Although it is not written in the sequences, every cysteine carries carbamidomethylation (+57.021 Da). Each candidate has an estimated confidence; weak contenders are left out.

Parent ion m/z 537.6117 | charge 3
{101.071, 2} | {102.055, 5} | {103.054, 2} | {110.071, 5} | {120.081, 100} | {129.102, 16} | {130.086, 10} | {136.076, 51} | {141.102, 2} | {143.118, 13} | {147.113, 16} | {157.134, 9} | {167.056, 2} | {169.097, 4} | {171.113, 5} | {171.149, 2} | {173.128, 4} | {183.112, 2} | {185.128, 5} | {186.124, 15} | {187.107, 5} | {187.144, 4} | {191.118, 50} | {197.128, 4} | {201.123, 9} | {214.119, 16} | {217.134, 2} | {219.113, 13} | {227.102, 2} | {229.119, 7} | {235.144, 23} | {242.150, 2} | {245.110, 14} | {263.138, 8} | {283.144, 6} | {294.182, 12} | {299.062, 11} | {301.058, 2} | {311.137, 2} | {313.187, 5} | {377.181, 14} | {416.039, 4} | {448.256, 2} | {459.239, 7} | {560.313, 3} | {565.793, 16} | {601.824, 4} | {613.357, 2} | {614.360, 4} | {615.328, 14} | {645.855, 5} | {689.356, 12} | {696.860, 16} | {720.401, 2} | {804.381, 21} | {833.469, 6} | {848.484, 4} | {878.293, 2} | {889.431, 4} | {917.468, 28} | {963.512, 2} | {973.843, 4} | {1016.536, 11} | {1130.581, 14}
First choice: AFYVNVLN[Deamidated]EEQRK (high)
Elemental formula: C72H111N19O23 | Mass error: +2.0 ppm | Cleavages seen: 9 of 12 | Precursor neutral mass: 1609.813 Da
Fragment matches: imm F at 120.081, imm Y at 136.076, a2 at 191.118, y7 at 917.468, internal YV-CO at 235.144, y6 at 804.381, internal VN at 214.119, y9^2 at 565.793, y11^2 at 696.860, y1 at 147.113, y1-H2O at 129.102, internal VN-CO at 186.124, y9 at 1130.581, internal YVN at 377.181, y10^2 at 615.328, b2 at 219.113, y5 at 689.356, y8 at 1016.536, y1-NH3 at 130.086, internal LN[Deamidated]-CO at 201.123, internal YV at 263.138, y7^2 at 459.239, internal LN[Deamidated] at 229.119, internal FY-CO at 283.144, imm E at 102.055, internal VNV at 313.187, y4 at 560.313, internal FY at 311.137, imm Q at 101.071

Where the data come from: The sample derives from Homo sapiens. Proteins were proteolysed with trypsin. Fragmentation was done with HCD.